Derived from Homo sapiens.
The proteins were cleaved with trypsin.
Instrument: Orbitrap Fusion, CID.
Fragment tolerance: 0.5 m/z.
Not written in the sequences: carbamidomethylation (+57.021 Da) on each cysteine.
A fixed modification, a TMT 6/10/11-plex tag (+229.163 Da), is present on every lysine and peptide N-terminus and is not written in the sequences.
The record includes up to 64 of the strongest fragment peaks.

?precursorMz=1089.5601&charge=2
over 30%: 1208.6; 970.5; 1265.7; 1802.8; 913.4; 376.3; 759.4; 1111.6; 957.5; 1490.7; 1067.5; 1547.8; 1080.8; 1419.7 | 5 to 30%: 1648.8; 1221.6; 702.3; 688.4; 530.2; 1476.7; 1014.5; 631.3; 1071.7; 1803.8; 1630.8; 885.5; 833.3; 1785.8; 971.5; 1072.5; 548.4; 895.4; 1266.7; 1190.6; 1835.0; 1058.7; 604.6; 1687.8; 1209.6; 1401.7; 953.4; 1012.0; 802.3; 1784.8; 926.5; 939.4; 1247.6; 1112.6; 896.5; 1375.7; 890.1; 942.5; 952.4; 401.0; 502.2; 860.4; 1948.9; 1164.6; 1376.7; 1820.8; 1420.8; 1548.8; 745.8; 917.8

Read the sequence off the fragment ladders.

For the precursor at m/z 1089.5601 in charge state 2+, the neutral mass is 2177.106 Da.

y ions, from the C-terminus, starting at water plus a proton (19.018):
y1 376.3: +357.3 = K(+229.16)
y3 548.4: +172.1 = a gap that fits A + T, or D + G (order open)
y5 702.3: +153.9 = a gap that fits G + P (order open)
y6 759.4: +57.1 = G
y7 860.4: +101.0 = T
y8 957.5: +97.1 = P
y9 1014.5: +57.0 = G
y10 1111.6: +97.1 = P
y11 1208.6: +97.0 = P
y12 1265.7: +57.1 = G
y14 1490.7: +225.0 = a gap that fits P + Q (order open)
y15 1547.8: +57.1 = G
y16 1648.8: +101.0 = T
y? 1835.0: +186.2 = a gap that fits W, or A + D, or E + G, or S + V (order open)
Difference between MH+ and the last y ion: 343.1 = N with the terminal +229.16

Here is the b series, read from the N-terminus and starting from a proton (1.007):
b? 530.2: +529.2 = a gap that fits H + Y, or N + W, after taking off the terminal +229.16 (order open)
b? 631.3: +101.1 = T
b? 688.4: +57.1 = G
b? 913.4: +225.0 = a gap that fits P + Q (order open)
b? 970.5: +57.1 = G
b? 1067.5: +97.0 = P
b? 1164.6: +97.1 = P
b? 1221.6: +57.0 = G
b? 1419.7: +198.1 = a gap that fits P + T, or V + V (order open)
b? 1476.7: +57.0 = G
b? 1630.8: +154.1 = a gap that fits G + P (order open)
b? 1687.8: +57.0 = G
b? 1802.8: +115.0 = D
Final b -> MH+ less water: 357.3 = K(+229.16)

Partial sequence: N<gap 186.2>TG<gap 225.0>GPPGPTG<gap 154.1>GDK.

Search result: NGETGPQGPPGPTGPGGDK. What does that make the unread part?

Gap 186.2 -> GE (186.064)
Gap 225.0 -> PQ (225.111)
Gap 154.1 -> PG (154.074)
The whole peptide comes to 2177.112 Da, against 2177.106 measured.

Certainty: near certain
Identified fragments: 376.3 y1, 502.2 a3, 530.2 b3, 548.4 y3, 631.3 b4, 688.4 b5, 702.3 y5, 745.8 y14 2+, 759.4 y6, 860.4 y7, 885.5 a7, 895.4 b7-H2O, 913.4 b7, 917.8 y18 2+, 939.4 y8-H2O, 942.5 a8, 952.4 b8-H2O, 953.4 b8-NH3, 957.5 y8, 970.5 b8, 971.5 b8 13C, 1014.5 y9, 1067.5 b9, 1080.8 p-H2O 2+, 1111.6 y10, 1112.6 y10 13C, 1164.6 b10, 1190.6 y11-H2O, 1208.6 y11, 1209.6 y11 13C, 1221.6 b11, 1247.6 y12-H2O, 1265.7 y12, 1266.7 y12 13C, 1375.7 y13-H2O, 1401.7 b13-H2O, 1419.7 b13, 1420.8 b13 13C, 1476.7 b14, 1490.7 y14, 1547.8 y15, 1548.8 y15 13C, 1630.8 b16, 1648.8 y16, 1687.8 b17, 1784.8 b18-H2O, 1785.8 b18-NH3, 1802.8 b18, 1803.8 b18 13C, 1835.0 y18